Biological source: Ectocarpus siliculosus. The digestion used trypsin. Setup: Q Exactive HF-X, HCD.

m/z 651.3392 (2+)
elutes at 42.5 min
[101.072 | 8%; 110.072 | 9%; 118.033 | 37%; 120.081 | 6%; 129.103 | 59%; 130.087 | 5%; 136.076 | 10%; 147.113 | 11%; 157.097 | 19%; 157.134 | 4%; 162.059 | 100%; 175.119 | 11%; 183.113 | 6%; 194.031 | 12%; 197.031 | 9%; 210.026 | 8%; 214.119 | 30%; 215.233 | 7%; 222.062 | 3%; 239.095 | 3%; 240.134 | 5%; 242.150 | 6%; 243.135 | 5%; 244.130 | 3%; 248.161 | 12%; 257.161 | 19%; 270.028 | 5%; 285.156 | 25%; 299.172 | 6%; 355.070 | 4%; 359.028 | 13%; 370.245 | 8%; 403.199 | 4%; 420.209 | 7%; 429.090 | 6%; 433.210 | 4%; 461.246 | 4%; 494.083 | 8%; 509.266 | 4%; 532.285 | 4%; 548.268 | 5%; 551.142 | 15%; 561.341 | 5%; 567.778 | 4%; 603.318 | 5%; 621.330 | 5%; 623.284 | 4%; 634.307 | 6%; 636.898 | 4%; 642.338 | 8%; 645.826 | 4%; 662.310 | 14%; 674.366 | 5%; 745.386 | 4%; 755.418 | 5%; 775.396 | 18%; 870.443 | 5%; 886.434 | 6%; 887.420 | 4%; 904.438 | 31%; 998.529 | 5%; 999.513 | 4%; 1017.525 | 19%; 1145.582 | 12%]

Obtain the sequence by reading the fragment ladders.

The precursor ion at m/z 651.3392 carries charge 2+, so its neutral mass is 1300.664 Da.

With water plus a proton (19.018) as the starting point, the y ladder from the C-terminus reads:
y1 147.113: +128.095 = K
y2 248.161: +101.048 = T
y4 420.209: +172.048 = a gap consistent with D + G
y5 548.268: +128.059 = Q
y6 662.310: +114.042 = N
y7 775.396: +113.086 = L/I
y8 904.438: +129.042 = E
y9 1017.525: +113.087 = L/I
y(n) 1145.582: +128.057 = a gap consistent with Q, or A + G
Going from the last y ion to the whole peptide (MH+): 156.09 = a gap consistent with R, or G + V

b series, N-terminal end first, starting from the mass of a proton (1.007):
b(n) 157.097: +156.090 = a gap consistent with R, or G + V
b(n) 214.119: +57.022 = G
b(n) 285.156: +71.037 = A

Combined: [gap 156.090]GALELNQ[gap 172.048]TK. These steps give only the mass of each gap. Any L could be I.

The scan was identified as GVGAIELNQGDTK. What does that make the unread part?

- GV: calculated 156.090, observed 156.090
- GD: calculated 172.048, observed 172.048
The whole peptide comes to 1300.662 Da, against 1300.664 measured.

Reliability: 0.99
Annotated peaks: 101.072 [imm(Q)], 129.103 [a_2], 130.087 [y_1-17], 147.113 [y_1], 157.097 [b_2], 214.119 [b_3], 242.150 [GAI internal], 243.135 [IE internal], 248.161 [y_2], 257.161 [a_4], 285.156 [b_4], 420.209 [y_4], 509.266 [y_9^2], 548.268 [y_5], 642.338 [prec-18^2], 662.310 [y_6], 775.396 [y_7], 886.434 [y_8-18], 887.420 [y_8-17], 904.438 [y_8], 999.513 [y_9-18], 1017.525 [y_9], 1145.582 [y_11]